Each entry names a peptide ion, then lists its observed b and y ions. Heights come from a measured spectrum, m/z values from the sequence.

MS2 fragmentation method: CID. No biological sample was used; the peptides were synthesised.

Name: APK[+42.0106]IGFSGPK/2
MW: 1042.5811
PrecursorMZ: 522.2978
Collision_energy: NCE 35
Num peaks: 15
169.097 1 b2
244.166 1 y2
268.147 3 y5++
301.187 2 y3
339.203 37 b3
388.219 3 y4
438.253 20 y8++
452.287 14 b4
486.779 100 y9++
509.308 1 b5
535.287 3 y5
592.309 47 y6
656.377 1 b6
705.393 45 y7
875.499 18 y8

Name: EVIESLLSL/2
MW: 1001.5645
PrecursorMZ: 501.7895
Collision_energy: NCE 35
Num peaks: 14
219.134 67 y2
229.118 33 b2
332.218 37 y3
342.202 20 b3
445.302 96 y4
471.245 18 b4
532.334 16 y5
558.277 6 b5
661.377 14 y6
671.361 37 b6
774.461 10 y7
784.445 100 b7
871.477 67 b8
873.529 6 y8

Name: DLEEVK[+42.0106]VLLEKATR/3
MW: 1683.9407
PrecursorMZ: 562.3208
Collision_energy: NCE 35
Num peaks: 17
229.118 12 b2
302.674 1 y5++
347.204 2 y3
358.161 6 b3
359.216 23 y6++
415.758 6 y7++
465.293 7 y8++
475.299 1 y4
487.203 6 b4
550.345 30 y9++
586.272 3 b5
599.880 24 y10++
664.401 55 y11++
728.922 100 y12++
756.377 2 b6
855.446 1 b7
968.530 5 b8

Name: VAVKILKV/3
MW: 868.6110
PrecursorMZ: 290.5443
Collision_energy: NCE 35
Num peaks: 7
171.113 8 b2
236.678 5 y4++
300.726 2 y5++
350.260 38 y6++
359.265 2 y3
385.779 100 y7++
472.349 2 y4

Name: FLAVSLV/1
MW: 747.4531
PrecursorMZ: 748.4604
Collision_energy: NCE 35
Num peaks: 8
261.160 6 b2
318.202 2 y3
332.197 10 b3
417.271 6 y4
431.265 16 b4
488.308 6 y5
518.297 15 b5
631.381 100 b6

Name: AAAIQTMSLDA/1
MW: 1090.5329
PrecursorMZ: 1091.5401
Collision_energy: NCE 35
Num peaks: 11
455.261 4 b5
536.238 2 y5
556.309 9 b6
637.286 11 y6
687.349 27 b7
765.345 14 y7
774.381 22 b8
878.429 6 y8
887.466 72 b9
949.466 2 y9
1002.492 100 b10

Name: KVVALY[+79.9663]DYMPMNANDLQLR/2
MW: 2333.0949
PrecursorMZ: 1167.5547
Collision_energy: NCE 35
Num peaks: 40
398.276 9 b4
416.262 17 y3
511.360 24 b5
529.346 100 y4
537.772 3 y9++
630.790 2 b10++
644.373 25 y5
651.818 7 y11++
696.311 1 b11++
753.332 2 b12++
754.390 20 b6
758.416 42 y6
788.851 7 b13++
829.453 36 y7
845.872 3 b14++
869.417 55 b7
912.378 3 y14++
943.496 30 y8
959.928 1 b16++
968.920 6 y15++
1004.439 8 y16++
1023.957 7 b17++
1032.480 75 b8
1053.973 10 y17++
1074.536 49 y9
1080.499 2 b18++
1103.507 6 y18++
1171.589 64 y10
1260.573 7 b10
1302.629 64 y11
1391.614 18 b11
1465.693 72 y12
1505.657 18 b12
1576.694 19 b13
1580.720 29 y13
1690.737 7 b14
1805.764 24 b15
1823.749 7 y14
1918.848 10 b16
1936.833 19 y15

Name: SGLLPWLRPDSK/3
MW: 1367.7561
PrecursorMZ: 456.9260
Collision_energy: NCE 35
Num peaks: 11
145.061 4 b2
234.145 22 y2
258.145 36 b3
371.229 23 b4
446.225 1 y4
499.775 98 y8++
556.317 78 y9++
568.317 21 b10++
612.859 100 y10++
641.369 23 y11++
767.445 2 b7

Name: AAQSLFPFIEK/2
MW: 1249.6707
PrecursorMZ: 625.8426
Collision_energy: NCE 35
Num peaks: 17
271.140 3 b3
276.155 3 y2
358.172 3 b4
389.239 2 y3
471.256 30 b5
490.776 3 y8++
536.308 1 y4
554.805 19 y9++
590.324 2 y10++
618.325 7 b6
633.361 25 y5
780.429 100 y6
862.446 1 b8
893.513 8 y7
975.530 5 b9
980.545 15 y8
1104.572 3 b10